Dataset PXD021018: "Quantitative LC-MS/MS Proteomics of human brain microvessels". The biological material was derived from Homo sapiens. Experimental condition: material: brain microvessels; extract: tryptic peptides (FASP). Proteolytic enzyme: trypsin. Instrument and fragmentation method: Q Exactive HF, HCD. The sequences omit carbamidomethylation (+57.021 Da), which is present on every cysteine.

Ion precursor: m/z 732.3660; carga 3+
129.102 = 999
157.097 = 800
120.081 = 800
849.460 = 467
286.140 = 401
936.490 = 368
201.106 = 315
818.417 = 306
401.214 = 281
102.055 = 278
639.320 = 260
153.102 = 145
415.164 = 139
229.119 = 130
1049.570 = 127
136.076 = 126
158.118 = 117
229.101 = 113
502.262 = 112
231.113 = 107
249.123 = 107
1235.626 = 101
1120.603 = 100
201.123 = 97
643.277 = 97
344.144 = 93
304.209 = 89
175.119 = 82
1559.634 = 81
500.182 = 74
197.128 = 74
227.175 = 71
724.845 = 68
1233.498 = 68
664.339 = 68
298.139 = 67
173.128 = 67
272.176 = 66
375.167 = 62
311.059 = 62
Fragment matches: y(1) 175.119 | y(3) 401.214 | y(4) 502.262 | y(5) 639.320 | y(7) 849.460 | y(8) 936.490 | y(9) 1049.570 | y(10) 1120.603 | y(11) 1235.626 | b(2) 157.097 | b(3) 286.140 | a(2) 129.102 | int. LS-CO 173.128 | int. PM-CO 201.106 | int. LS 201.123 | int. PM 229.101 | int. VE 229.119 | int. DLD 344.144 | int. PMAD 415.164 | int. PMADLD 643.277 | imm. E 102.055 | imm. F 120.081
Ranked matches:
1. GVEFPMADLDALSPIHTPQ(+0.98)R - 0.95
PTMs: deamidation on Q19
Calculated mass: 2194.0729 Da
Precursor error: +1.5 ppm
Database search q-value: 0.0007
Protein match: TOM1-like protein 2 (TOM1L2, Q6ZVM7)
Organism: Homo sapiens
Order not shown by the fragments: G1-V2, F4-L9, P14-I15, P18-Q19